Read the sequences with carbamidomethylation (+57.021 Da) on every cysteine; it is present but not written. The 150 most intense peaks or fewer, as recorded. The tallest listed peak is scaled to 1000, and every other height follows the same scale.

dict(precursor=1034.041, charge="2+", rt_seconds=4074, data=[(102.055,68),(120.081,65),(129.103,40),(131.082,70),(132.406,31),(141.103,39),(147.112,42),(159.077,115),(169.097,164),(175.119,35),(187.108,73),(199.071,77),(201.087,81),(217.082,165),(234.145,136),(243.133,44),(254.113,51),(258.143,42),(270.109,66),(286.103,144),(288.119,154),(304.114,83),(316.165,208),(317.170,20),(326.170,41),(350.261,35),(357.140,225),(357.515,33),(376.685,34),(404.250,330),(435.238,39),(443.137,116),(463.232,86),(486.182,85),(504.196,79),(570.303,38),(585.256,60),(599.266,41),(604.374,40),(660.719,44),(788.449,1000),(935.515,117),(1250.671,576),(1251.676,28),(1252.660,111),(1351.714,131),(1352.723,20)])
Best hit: VSESAELTPAFFPSSIGLSK (fairly high, 90%)
Chemical formula: C94H147N21O31 | Theoretical neutral mass: 2066.0572 Da | Share of listed intensity explained: 80% | Cleavages seen: 9 of 19 | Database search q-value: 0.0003 | Residues whose order the peaks leave open: V1-S2, E3-L7, P9-F11, P13-S14, S15-I16, G17-L18
Peak identities: 788.45 y(8) | 1250.67 y(12) | 404.25 y(4) | 316.17 PAF internal | 217.08 SE internal | 169.10 b(2)-H2O | 288.12 ESA internal | 286.10 SES-H2O internal | 234.15 y(2) | 1351.71 y(13) | 935.52 y(9) | 159.08 SA internal | 463.23 PAFF internal | 304.11 SES internal | 201.09 AE internal | 199.07 SE-H2O internal | 187.11 b(2) | 131.08 SA-CO internal | 102.06 imm. E | 270.11 ESA-H2O internal | 120.08 imm. F | 585.26 b(6)-H2O | 243.13 EL internal | 147.11 y(1) | 258.14 SIG internal | 604.37 y(6) | 129.10 y(1)-H2O | 1251.68 y(12)+i | 317.17 PAF internal+i | 1352.72 y(13)+i

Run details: Experimental condition: material: cell pellet. For digestion, trypsin was used. Instrument: Q Exactive.